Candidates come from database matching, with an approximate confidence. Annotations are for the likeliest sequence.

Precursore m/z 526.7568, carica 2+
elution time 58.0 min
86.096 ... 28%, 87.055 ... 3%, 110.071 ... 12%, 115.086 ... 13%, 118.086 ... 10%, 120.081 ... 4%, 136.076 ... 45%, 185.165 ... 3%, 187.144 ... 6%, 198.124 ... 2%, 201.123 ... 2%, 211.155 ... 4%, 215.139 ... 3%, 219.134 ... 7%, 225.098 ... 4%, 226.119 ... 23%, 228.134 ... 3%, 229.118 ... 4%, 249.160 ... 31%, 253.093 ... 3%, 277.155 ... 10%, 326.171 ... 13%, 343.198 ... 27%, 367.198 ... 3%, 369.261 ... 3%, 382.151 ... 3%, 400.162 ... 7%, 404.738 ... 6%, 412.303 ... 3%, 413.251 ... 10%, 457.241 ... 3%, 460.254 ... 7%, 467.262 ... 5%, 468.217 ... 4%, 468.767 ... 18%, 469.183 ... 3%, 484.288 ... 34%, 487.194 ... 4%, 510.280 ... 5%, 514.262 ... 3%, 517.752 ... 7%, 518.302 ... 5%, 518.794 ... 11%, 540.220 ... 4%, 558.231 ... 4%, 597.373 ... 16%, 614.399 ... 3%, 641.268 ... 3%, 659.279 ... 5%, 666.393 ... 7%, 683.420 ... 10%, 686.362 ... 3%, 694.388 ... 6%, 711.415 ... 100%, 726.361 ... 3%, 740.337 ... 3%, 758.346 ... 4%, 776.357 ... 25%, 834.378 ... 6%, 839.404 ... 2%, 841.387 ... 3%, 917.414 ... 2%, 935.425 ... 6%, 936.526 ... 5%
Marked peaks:
m/z 118.086: y1+
m/z 219.134: y2+
m/z 514.262: y5+
m/z 776.357: y7+
m/z 277.155: b2+
m/z 834.378: b7+
m/z 935.425: b8+
m/z 468.217: b8++
m/z 201.123: y2-H2O+
m/z 758.346: y7-H2O+
m/z 917.414: b8-H2O+
m/z 249.160: a2+
m/z 517.752: p-H2O++
m/z 400.162: FDH internal
m/z 487.194: FDHS internal
m/z 86.096: immonium L/I
m/z 110.071: immonium H
m/z 120.081: immonium F
m/z 136.076: immonium Y
Proposed sequence: YIFDHSATV (99%)
Chemical formula: C49H69N11O15
Monoisotopic mass: 1051.4975 Da
Precursor mass error: +1.5 ppm
Explained intensity: 35%
Source protein: Protein XRP2 (RP2, O75695)
Measured neutral mass: 1051.499 Da
Residues whose order the peaks leave open: Y1-I2, F3-D4, H5-A7
Probably mixed in: RVLDINPQV, 2+, precursor 527.31. Ions: y3+ 343.198, b3+ 369.261, y4+ 457.241, b4+ 484.288, b5+ 597.373, b6+ 711.415, b8+ 936.526

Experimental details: This one is from Homo sapiens. Conditions of this sample: run type: fraction series; strain: SK-N-MC expressing HLA-A*02:01; material: cells; health: Ewing sarcoma; treatment: interferon gamma; dose: 100 IU/mL; time: 24 h; extract: HLA class I peptides (bb7.2 immunoprecipitation); fraction: 9. The peptides went into the measurement without being digested by a protease. Measured on Orbitrap Fusion (HCD).